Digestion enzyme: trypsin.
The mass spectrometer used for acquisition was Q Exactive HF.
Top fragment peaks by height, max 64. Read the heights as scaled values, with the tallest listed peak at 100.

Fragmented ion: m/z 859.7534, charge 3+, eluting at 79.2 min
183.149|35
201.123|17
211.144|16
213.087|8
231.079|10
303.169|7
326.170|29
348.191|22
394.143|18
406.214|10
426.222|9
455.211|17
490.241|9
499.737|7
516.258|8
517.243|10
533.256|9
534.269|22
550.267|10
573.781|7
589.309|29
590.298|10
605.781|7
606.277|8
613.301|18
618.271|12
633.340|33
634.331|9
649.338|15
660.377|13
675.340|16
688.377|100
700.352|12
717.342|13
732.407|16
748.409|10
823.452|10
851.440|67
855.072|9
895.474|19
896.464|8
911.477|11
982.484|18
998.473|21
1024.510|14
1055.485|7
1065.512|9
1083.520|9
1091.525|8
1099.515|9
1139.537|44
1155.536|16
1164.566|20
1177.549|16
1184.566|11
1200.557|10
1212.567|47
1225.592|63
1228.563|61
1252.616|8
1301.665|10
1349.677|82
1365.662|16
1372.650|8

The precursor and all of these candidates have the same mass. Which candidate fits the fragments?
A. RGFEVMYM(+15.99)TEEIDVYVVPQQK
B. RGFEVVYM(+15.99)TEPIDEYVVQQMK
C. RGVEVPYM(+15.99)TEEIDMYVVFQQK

Choice B (RGFEVVYM(+15.99)TEPIDEYVVQQMK). Count the b and y ions that match: 2 for A, 20 for B and 1 for C.

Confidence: confident
Marked peaks:
y3 406.21
y4 534.27
y5 633.34
y6 732.41
y7 895.47
y8 1024.51
y9 1139.54
y10 1252.62
y11 1349.68
y11^2 675.34
b4 490.24
b5 589.31
b6 688.38
b7 851.44
b7^2 426.22
b8 998.47
b8^2 499.74
b9 1099.52
b9^2 550.27
b10 1228.56
y4-H2O 516.26
y4-NH3 517.24
b10-CH4SO 1164.57
b10-H2O^2 605.78
b10-NH3^2 606.28
a6 660.38
int(PI-CO) 183.15
int(PI) 211.14
int(PID) 326.17
int(EPID) 455.21
int(PIDEYV) 717.34